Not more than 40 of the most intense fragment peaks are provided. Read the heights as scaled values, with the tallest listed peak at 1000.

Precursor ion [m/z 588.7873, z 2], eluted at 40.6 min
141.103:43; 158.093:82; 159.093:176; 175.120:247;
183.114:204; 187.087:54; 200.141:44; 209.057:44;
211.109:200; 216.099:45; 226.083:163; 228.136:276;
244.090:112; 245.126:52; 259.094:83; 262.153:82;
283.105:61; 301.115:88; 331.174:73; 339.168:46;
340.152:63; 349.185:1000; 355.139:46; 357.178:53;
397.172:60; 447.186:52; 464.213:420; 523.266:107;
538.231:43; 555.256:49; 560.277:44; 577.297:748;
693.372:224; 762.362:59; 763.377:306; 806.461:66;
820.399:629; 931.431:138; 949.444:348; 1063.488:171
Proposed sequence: INQ[+0.9840]GWLDSSR
Est. probability: 0.99
Modifications: deamidation on Q3
Mass error: +2.5 ppm
From protein: Fermitin family homolog 2 (FERMT2, Q96AC1)
Protein positions: 248-257
Species: Homo sapiens
Fragment matches:
141.103:43 [unassigned]; 158.093:82 [y1-NH3]; 159.093:176 [Imm-W]; 175.120:247 [y1];
183.114:204 [unassigned]; 187.087:54 [unassigned]; 200.141:44 [a2]; 209.057:44 [unassigned];
211.109:200 [b2-NH3]; 216.099:45 [unassigned]; 226.083:163 [unassigned]; 228.136:276 [b2];
244.090:112 [unassigned]; 245.126:52 [y2-NH3]; 259.094:83 [unassigned]; 262.153:82 [y2];
283.105:61 [unassigned]; 301.115:88 [internal NQ[+0.9840]G]; 331.174:73 [y3-H2O]; 339.168:46 [b3-H2O];
340.152:63 [b3-NH3]; 349.185:1000 [y3]; 355.139:46 [unassigned]; 357.178:53 [b3];
397.172:60 [b4-NH3]; 447.186:52 [y4-NH3]; 464.213:420 [y4]; 523.266:107 [unassigned];
538.231:43 [unassigned]; 555.256:49 [unassigned]; 560.277:44 [unassigned]; 577.297:748 [y5];
693.372:224 [unassigned]; 762.362:59 [unassigned]; 763.377:306 [y6]; 806.461:66 [unassigned];
820.399:629 [y7]; 931.431:138 [y8-H2O]; 949.444:348 [y8]; 1063.488:171 [y9]

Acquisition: The sample was obtained from Homo sapiens. Digestion: trypsin. Ion dissociation was performed by HCD.